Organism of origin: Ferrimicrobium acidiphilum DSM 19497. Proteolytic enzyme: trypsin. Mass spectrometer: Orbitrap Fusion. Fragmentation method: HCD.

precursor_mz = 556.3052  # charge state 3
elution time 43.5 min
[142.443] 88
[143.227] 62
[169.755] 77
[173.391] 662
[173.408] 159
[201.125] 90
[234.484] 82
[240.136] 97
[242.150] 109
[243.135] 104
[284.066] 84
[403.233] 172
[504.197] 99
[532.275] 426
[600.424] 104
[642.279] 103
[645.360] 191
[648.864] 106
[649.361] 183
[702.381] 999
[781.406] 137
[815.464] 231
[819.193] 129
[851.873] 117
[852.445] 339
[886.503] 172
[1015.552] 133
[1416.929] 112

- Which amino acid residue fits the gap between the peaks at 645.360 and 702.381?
  Gap: 57.021 | Match: glycine (G) | Residue mass: 57.021

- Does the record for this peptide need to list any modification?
  No, none.

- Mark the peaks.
  403.233  y(3)
532.275  y(4)
645.360  y(5)
702.381  y(6)
815.464  y(7)
886.503  y(8)
1015.552  y(9)
648.864  y(12)(2+)
242.150  b(3)
781.406  b(8)
852.445  b(9)
243.135  LE internal

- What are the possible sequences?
  * GALEPLAEALGIEVER, probability 0.99

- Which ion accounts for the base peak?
  Ion: y(6). m/z: 702.381. Corresponds to the last 6 residues (GIEVER), charge 1+.

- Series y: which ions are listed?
  y3, y4, y5, y6, y7, y8, y9 and y12.

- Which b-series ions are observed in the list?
  b3, b8 and b9.

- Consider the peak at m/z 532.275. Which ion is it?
  m/z 532.275 is assigned as y(4), that is, the last 4 residues (EVER), charge 1+.